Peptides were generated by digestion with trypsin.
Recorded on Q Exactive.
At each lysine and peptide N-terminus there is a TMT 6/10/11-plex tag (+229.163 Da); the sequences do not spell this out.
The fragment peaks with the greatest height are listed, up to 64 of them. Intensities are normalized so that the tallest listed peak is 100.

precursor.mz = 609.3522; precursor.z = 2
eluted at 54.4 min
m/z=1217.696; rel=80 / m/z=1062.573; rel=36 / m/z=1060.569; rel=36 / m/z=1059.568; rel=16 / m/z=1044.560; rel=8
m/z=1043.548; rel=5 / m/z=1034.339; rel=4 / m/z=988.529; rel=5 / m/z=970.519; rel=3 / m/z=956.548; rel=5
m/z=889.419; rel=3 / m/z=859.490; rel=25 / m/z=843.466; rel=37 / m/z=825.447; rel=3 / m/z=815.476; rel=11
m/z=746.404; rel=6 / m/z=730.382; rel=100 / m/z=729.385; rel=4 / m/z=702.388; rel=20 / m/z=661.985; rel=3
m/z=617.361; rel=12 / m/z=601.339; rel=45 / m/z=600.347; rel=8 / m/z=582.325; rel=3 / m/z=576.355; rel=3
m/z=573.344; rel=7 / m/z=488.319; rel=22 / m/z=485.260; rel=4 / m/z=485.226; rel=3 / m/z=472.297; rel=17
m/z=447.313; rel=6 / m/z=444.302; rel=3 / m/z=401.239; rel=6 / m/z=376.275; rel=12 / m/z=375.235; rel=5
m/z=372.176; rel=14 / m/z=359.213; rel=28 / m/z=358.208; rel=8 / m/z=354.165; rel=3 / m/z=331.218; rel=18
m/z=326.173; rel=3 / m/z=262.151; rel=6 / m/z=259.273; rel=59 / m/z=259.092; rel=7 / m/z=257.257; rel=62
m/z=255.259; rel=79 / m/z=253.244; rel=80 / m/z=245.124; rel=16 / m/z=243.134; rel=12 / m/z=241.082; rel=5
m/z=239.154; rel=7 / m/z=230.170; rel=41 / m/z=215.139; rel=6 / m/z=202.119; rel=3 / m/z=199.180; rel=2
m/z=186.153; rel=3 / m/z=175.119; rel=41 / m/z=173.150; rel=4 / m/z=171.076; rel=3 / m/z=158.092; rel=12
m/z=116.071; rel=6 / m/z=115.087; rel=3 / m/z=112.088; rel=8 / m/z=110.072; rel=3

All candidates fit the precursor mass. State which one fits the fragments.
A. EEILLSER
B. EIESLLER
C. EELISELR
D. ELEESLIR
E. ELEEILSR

Candidate E. b and y ions matched: 5 for A, 7 for B, 5 for C, 9 for D and 13 for E.

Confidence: near certain
Peak assignments: R-NH3 immonium (112.088), y1-NH3 (158.092), y1 (175.119), intact tag (230.170), y2-NH3 (245.124), y2 (262.151), a1 (331.218), int(LEE-H2O) (354.165), y3-NH3 (358.208), b1 (359.213), int(LEE) (372.176), y3 (375.235), a2 (444.302), b2 (472.297), int(LEEI) (485.260), y4 (488.319), a3 (573.344), precursor-H2O²⁺ (600.347), b3 (601.339), y5 (617.361), a4 (702.388), b4 (730.382), y6 (746.404), a5 (815.476), b5-H2O (825.447), b5 (843.466), y7 (859.490), b6 (956.548), precursor (1217.696)